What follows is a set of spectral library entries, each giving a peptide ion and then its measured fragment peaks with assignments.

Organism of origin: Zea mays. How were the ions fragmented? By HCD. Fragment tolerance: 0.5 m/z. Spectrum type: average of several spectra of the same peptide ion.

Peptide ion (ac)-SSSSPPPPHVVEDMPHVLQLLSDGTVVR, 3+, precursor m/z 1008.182
129.30 <10%>, 157.12 <10%> y1-H2O, 175.15 <11%> y1, 199.08 <15%> b2-H2O, 235.20 <17%>, 268.14 <23%>
286.21 <24%> b3-H2O, 355.20 <32%>, 373.21 <39%> y3 or b4-H2O, 531.42 <55%> y5, 532.48 <12%> y5 isotope, 570.59 <12%>
619.97 <9%>, 646.46 <10%> y6, 653.74 <12%>, 667.59 <39%>, 668.52 <12%>, 703.22 <10%> y19+++
716.79 <18%>, 717.57 <17%>, 733.48 <33%> y7, 734.49 <10%> y7 isotope, 767.75 <17%> y14++, 773.72 <20%>
774.47 <11%>, 813.93 <27%>, 837.77 <17%>, 846.41 <60%> y8, 847.59 <20%> y8 isotope, 848.66 <15%>
862.77 <23%> b16++, 872.58 <12%>, 878.58 <100%> y24+++, 894.69 <13%>, 905.47 <10%>, 959.66 <34%> y9
960.70 <16%> y9 isotope, 968.68 <27%> b18++, 969.58 <11%>, 1002.60 <11%> parent-H2O+++, 1032.90 <13%> b19++, 1087.68 <36%> y10
1088.73 <20%> y10 isotope, 1089.73 <11%>, 1099.64 <16%>, 1122.94 <15%> y20++, 1171.38 <29%> y21++, 1172.31 <12%>
1200.80 <58%> y11, 1201.77 <34%> y11 isotope, 1202.76 <12%>, 1219.98 <74%> y22++, 1220.71 <34%>, 1268.55 <76%> y23++
1269.34 <43%>, 1299.81 <20%> y12, 1300.90 <14%> y12 isotope, 1317.07 <69%> y24++, 1317.85 <41%>, 1358.79 <12%> b13
1359.70 <10%> b13 isotope, 1489.81 <12%> b14, 1533.98 <15%> y14, 1535.04 <12%> y14 isotope
How sure: confident, 99%

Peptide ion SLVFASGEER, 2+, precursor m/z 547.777
129.35 <9%>, 130.20 <3%>, 136.01 <7%>, 137.02 <3%>, 145.17 <5%>, 147.22 <3%>
157.11 <4%>, 158.14 <2%>, 172.41 <2%>, 173.15 <71%> a2, 174.21 <4%>, 175.15 <11%> y1
185.21 <3%>, 191.12 <2%>, 200.31 <2%>, 201.15 <61%> b2, 202.21 <3%>, 215.22 <3%>
217.17 <4%>, 219.19 <16%>, 234.24 <3%>, 243.16 <2%>, 244.24 <2%>, 247.16 <7%>
255.22 <7%>, 282.34 <2%> b3-H2O, 287.27 <3%> y2-NH3, 288.19 <2%>, 300.25 <17%> b3, 303.24 <2%>
304.20 <15%> y2, 305.22 <2%>, 387.27 <2%>, 398.35 <3%>, 401.33 <2%>, 419.40 <3%> a4
433.31 <2%> y3, 435.37 <3%>, 447.42 <3%> b4, 490.29 <12%> y4, 491.23 <3%> y4 isotope, 500.44 <3%> b5-H2O
530.39 <7%>, 559.35 <3%> y5-H2O, 560.32 <3%> y5-NH3, 577.36 <34%> y5, 578.32 <6%> y5 isotope, 630.44 <3%> y6-H2O
631.38 <3%>, 648.41 <61%> y6, 649.39 <11%> y6 isotope, 677.43 <7%>, 678.45 <3%>, 777.46 <4%> y7-H2O
778.46 <3%>, 790.53 <3%>, 791.47 <3%> b8, 795.45 <100%> y7, 796.46 <29%> y7 isotope, 894.53 <44%> y8
895.53 <12%> y8 isotope, 921.64 <3%>, 922.66 <3%>, 982.62 <2%>
How sure: confident, 99%